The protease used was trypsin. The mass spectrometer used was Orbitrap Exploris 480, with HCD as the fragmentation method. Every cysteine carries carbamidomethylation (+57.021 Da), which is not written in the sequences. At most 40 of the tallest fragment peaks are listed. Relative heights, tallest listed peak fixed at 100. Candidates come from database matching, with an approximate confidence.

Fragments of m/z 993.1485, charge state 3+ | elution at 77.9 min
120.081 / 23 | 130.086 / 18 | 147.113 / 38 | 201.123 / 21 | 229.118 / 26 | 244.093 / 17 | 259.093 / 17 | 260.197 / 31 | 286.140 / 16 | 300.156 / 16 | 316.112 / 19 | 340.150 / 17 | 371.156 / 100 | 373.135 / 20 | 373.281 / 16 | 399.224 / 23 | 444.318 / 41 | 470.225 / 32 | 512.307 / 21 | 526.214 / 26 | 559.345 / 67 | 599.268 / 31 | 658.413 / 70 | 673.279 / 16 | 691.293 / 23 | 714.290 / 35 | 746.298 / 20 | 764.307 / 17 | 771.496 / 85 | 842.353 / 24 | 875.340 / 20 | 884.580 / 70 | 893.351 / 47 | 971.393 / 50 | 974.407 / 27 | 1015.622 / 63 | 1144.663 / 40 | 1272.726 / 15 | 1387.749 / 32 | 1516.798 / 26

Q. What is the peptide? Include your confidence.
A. {"EVEEGFSDVPSADVEDQEMLLVDALIK": "almost certain, 99%"}

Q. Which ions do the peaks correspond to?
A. {"120.08": "imm(F)", "130.09": "y(1)-NH3", "147.11": "y(1)", "201.12": "a(2)", "229.12": "b(2)", "244.09": "internal-DQ", "259.09": "internal-EE", "260.20": "y(2)", "286.14": "internal-ADV", "300.16": "internal-DAL", "316.11": "internal-EEG", "340.15": "b(3)-H2O", "371.16": "internal-PSAD", "373.14": "internal-EDQ", "373.28": "y(3)", "399.22": "internal-LVDA", "444.32": "y(4)", "470.23": "internal-PSADV", "526.21": "b(5)-H2O", "559.35": "y(5)", "599.27": "internal-PSADVE", "658.41": "y(6)", "673.28": "b(6)-H2O", "691.29": "b(6)", "771.50": "y(7)", "875.34": "b(8)-H2O", "884.58": "y(8)", "893.35": "b(8)", "974.41": "b(9)-H2O", "1015.62": "y(9)", "1144.66": "y(10)", "1272.73": "y(11)", "1387.75": "y(12)", "1516.80": "y(13)"}

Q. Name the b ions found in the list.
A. b2, b6 and b8.

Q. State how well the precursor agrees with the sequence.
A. The m/z calculates to 993.1460, so the error is +2.5 ppm.

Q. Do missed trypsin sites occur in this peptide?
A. No site was missed.